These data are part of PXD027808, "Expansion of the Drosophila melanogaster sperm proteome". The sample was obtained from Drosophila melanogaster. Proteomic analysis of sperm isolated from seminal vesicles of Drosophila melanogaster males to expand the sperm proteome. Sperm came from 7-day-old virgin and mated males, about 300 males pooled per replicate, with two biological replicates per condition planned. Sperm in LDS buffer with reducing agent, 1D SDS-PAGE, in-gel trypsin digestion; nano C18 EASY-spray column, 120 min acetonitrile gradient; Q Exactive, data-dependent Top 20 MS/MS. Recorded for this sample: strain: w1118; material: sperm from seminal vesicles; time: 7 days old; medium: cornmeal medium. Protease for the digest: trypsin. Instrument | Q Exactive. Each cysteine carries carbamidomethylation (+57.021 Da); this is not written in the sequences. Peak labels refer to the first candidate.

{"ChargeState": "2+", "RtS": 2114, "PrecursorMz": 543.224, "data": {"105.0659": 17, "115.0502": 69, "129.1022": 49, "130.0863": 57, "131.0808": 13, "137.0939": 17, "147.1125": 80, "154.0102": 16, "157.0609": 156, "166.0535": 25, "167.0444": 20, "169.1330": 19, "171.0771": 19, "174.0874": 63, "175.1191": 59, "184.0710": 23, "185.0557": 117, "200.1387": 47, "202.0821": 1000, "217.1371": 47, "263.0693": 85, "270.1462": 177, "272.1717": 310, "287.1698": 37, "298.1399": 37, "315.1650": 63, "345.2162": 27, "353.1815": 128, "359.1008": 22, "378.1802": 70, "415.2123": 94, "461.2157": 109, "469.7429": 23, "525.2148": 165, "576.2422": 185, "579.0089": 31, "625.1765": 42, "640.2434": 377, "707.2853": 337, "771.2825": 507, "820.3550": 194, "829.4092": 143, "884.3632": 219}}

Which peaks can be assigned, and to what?
202.0821 [b2] | 771.2825 [y6] | 640.2434 [y5] | 707.2853 [y6-CH4SO] | 884.3632 [y7] | 576.2422 [y5-CH4SO] | 525.2148 [y4] | 185.0557 [b2-NH3] | 461.2157 [y4-CH4SO] | 263.0693 [internal DM(+15.99)] | 147.1125 [y1] | 378.1802 [y3] | 315.1650 [b3] | 174.0874 [a2] | 130.0863 [y1-NH3] | 129.1022 [y1-H2O] | 200.1387 [y2-H2O] | 287.1698 [a3] | 298.1399 [b3-NH3] | 184.0710 [b2-H2O]

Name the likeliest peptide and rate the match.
{"SNIMDM(+15.99)CAK": "almost certain, 99%"}